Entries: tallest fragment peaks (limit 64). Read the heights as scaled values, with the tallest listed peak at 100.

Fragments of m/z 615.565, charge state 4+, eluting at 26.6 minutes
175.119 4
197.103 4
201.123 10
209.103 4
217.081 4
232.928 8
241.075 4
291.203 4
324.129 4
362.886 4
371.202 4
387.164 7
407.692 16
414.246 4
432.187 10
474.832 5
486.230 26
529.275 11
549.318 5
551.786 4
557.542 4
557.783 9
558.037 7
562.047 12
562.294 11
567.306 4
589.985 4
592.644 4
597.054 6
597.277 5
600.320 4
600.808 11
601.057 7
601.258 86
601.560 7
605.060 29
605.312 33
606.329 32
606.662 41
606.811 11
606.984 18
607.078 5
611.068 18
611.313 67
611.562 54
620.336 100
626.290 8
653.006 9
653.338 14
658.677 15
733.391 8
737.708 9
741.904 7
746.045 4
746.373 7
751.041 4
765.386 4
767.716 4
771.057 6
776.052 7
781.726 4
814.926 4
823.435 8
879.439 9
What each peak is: 371.20 = b3; 387.16 = DRD internal; 407.69 = b7²⁺; 432.19 = y7; 486.23 = b4; 601.26 = b5; 611.07 = precursor-H2O⁴⁺; 611.31 = precursor-NH3⁴⁺; 611.56 = precursor-NH3⁴⁺ 13C; 620.34 = y19³⁺; 626.29 = y9; 658.68 = y20³⁺; 733.39 = y16-NH3²⁺; 741.90 = y16²⁺; 814.93 = y17-NH3²⁺; 823.44 = y17²⁺; 879.44 = y11
Best candidate: VDRDDGRYPPRPRPRPPAGGGGGG (strong)
Molecular formula: C103H163N39O32; Monoisotopic mass: 2458.2326 Da; Bonds covered: 8 of 23; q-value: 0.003; Source protein: Glycoprotein Xg (XG, P55808); Neutral mass: 2458.231 Da; Order not fixed by the main ion series: V1-R3, G6-R7, P9-R13, P14-R15, A18-G24

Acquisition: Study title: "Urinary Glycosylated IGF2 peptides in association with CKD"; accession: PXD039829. Source species: Homo sapiens. Conditions of this sample: material: urine; method: CE-MS/MS, Orbitrap Velos, positive mode, HCD. The peptides were not produced by a protease digestion step.